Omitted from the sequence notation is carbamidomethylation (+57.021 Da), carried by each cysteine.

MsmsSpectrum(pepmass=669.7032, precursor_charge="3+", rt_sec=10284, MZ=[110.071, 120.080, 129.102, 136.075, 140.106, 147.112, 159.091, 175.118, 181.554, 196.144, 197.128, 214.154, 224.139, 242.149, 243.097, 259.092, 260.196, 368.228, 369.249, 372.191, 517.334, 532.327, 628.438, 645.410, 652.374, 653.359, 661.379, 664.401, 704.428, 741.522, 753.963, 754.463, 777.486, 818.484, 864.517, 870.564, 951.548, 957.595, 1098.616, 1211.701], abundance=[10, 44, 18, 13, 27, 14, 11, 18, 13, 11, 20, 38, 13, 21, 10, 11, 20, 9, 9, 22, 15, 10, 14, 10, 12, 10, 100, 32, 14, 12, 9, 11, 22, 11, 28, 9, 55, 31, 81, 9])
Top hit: QKDYETATLSEIK[Propionyl]ALLK
ID confidence: 40%
Peak annotations: 120.080 is b2-H2O++, 129.102 is y1-H2O+, 136.075 is imm Y, 147.112 is y1+, 260.196 is y2+, 369.249 is int. IK[Propionyl]A, 372.191 is b3+, 628.438 is y5+, 741.522 is y6+, 870.564 is y7+, 957.595 is y8+

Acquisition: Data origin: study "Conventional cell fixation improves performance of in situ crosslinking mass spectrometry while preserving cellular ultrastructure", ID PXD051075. Organisms in this study: Escherichia coli and Homo sapiens. Recorded for this sample: strain: A549; material: cells; treatment: 4% formaldehyde fixation; dose: 1 mM labeling reagent; time: 30 min labeling; medium: Ham's F-12K with 10% FBS. Proteins were proteolysed with trypsin. Instrument and fragmentation method: Orbitrap Eclipse, HCD.